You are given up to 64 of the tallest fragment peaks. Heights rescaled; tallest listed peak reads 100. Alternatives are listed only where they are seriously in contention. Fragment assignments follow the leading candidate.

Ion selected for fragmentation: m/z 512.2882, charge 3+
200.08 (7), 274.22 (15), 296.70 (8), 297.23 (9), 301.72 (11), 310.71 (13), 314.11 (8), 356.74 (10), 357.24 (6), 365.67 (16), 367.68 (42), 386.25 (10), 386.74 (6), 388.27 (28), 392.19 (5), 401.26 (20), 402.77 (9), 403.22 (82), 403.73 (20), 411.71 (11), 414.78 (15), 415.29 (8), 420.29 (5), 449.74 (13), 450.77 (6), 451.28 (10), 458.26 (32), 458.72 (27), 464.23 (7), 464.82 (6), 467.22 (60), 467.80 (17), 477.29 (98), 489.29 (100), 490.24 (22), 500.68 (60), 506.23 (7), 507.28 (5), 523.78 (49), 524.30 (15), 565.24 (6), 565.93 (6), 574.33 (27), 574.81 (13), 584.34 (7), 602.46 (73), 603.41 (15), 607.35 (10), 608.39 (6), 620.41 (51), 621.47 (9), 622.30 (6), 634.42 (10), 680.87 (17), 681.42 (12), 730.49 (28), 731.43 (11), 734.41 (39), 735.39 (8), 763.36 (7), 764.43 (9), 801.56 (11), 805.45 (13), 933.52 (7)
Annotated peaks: [(274.22, "y2+ +VR"), (388.27, "y3+ +N"), (489.29, "y4+ +T"), (602.46, "y5+ +L"), (301.72, "y5++"), (730.49, "y6+ +Q"), (365.67, "y6++"), (801.56, "y7+ +A"), (401.26, "y7++"), (458.26, "y8++ +N"), (420.29, "b1+ +[+304.2071]-D"), (620.41, "b3+ +SI"), (734.41, "b4+ +N"), (805.45, "b5+ +A"), (403.22, "b5++"), (933.52, "b6+ +Q"), (467.22, "b6++"), (523.78, "b7++ +L"), (574.33, "b8++ +T"), (680.87, "b10++ +NV"), (584.34, "y5-H2O+"), (356.74, "y6-H2O++"), (490.24, "y4+ isotope"), (603.41, "y5+ isotope"), (621.47, "b3+ isotope"), (731.43, "y6+ isotope"), (735.39, "b4+ isotope")]
Shortlist:
1) [+304.2071]-DSINAQLTNVR 99%
Chemical formula: C58[13C]7H112N18[15N]2O22
Matched intensity: 59%
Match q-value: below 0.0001
Observed mass: 1533.843 Da
Order not fixed by the main ion series: S2-I3

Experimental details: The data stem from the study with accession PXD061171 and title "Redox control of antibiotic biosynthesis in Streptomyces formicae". Taxonomy: Streptomyces formicae. Sample conditions: material: whole-cell biomass; medium: SFM agar; time: 5 days growth. Digestion of the proteins employed trypsin. The instrument in this experiment was Orbitrap Eclipse; ions were fragmented by CID. Fragment tolerance: 0.5 m/z.